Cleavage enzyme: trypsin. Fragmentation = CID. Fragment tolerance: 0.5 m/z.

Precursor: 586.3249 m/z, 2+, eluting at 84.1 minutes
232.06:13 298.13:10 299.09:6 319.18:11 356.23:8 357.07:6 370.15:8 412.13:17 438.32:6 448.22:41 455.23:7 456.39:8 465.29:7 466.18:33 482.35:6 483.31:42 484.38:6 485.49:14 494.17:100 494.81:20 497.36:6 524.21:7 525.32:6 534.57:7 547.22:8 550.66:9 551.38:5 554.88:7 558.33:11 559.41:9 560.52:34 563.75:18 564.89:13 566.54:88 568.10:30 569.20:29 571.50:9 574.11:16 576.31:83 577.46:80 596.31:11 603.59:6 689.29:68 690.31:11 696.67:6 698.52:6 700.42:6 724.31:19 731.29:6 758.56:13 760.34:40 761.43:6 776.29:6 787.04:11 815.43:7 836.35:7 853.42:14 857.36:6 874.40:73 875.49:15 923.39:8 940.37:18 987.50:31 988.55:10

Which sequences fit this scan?
AIINALQESGR, probability 99%

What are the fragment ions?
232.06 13 y(2)
298.13 10 b(3)
299.09 6 ?
319.18 11 y(3)
356.23 8 ?
357.07 6 ?
370.15 8 ?
412.13 17 b(4)
438.32 6 ?
448.22 41 y(4)
455.23 7 a(5)
456.39 8 ?
465.29 7 b(5)-H2O
466.18 33 ?
482.35 6 ?
483.31 42 b(5)
484.38 6 b(5) isotope
485.49 14 ?
494.17 100 y(9)++
494.81 20 ?
497.36 6 ?
524.21 7 ?
525.32 6 ?
534.57 7 ?
547.22 8 ?
550.66 9 y(10)++
551.38 5 ?
554.88 7 ?
558.33 11 ?
559.41 9 ?
560.52 34 ?
563.75 18 ?
564.89 13 ?
566.54 88 ?
568.10 30 ?
569.20 29 ?
571.50 9 ?
574.11 16 ?
576.31 83 y(5)
577.46 80 ?
596.31 11 b(6)
603.59 6 ?
689.29 68 y(6)
690.31 11 y(6) isotope
696.67 6 ?
698.52 6 ?
700.42 6 ?
724.31 19 b(7)
731.29 6 ?
758.56 13 ?
760.34 40 y(7)
761.43 6 y(7) isotope
776.29 6 ?
787.04 11 ?
815.43 7 ?
836.35 7 b(8)-NH3
853.42 14 b(8)
857.36 6 y(8)-NH3
874.40 73 y(8)
875.49 15 y(8) isotope
923.39 8 b(9)-NH3
940.37 18 b(9)
987.50 31 y(9)
988.55 10 y(9) isotope